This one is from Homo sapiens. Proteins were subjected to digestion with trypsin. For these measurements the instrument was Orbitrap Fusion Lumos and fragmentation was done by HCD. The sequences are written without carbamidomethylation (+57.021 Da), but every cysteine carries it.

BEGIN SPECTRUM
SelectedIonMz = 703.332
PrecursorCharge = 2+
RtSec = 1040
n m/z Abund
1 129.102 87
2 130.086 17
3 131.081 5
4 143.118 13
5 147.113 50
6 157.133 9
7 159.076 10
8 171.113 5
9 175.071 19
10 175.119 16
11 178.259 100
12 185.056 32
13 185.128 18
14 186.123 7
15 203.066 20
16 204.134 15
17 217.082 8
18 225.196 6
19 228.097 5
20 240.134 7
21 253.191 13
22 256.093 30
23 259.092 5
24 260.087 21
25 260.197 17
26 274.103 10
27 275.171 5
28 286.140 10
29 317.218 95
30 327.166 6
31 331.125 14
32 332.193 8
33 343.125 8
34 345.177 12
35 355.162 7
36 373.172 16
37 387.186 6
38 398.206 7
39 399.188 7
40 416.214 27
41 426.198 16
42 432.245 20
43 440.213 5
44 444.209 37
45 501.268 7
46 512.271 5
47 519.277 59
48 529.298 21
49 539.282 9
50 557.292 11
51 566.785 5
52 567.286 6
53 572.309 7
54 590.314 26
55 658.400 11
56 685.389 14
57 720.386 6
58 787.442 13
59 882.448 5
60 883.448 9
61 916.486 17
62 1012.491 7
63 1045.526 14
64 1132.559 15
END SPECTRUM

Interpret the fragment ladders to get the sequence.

The precursor at m/z 703.332 with charge 2+ has a neutral mass of 1404.649 Da.

The y series goes from the C-terminus, and its starting value is water plus a proton (19.018):
y1 147.113: +128.095 = K
y2 204.134: +57.021 = G
y3 275.171: +71.037 = A
y4 332.193: +57.022 = G
y(n) 658.400: +326.207 = an unread stretch
y(n) 787.442: +129.042 = E
y(n) 916.486: +129.044 = E
y(n) 1045.526: +129.040 = E
y(n) 1132.559: +87.033 = S
From the last y ion up to MH+: 273.10 = possibly C(+57.02) + L/I, or S + W

b series, read from the N-terminus, starting from a proton (1.007):
b2 203.066: +202.059 = possibly A + M, or D + S
b3 274.103: +71.037 = A

The steps fix (202.059 Da)ASEEE(326.207 Da)GAGK, where a mass stands for residues that they leave open.

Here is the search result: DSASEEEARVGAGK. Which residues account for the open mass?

202.059 Da is DS, whose residues add up to 202.059.
326.207 Da is ARV, whose residues add up to 326.207.
The peptide's calculated mass is 1404.648 Da.

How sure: 99%
Peak identities:
129.10 → y1-H2O
130.09 → y1-NH3
147.11 → y1
175.07 → a2
185.06 → b2-H2O
186.12 → y2-H2O
203.07 → b2
204.13 → y2
256.09 → b3-H2O
274.10 → b3
275.17 → y3
332.19 → y4
343.13 → b4-H2O
566.79 → y11^2+
567.29 → y11^2+ 13C
658.40 → y7
787.44 → y8
916.49 → y9
1045.53 → y10
1132.56 → y11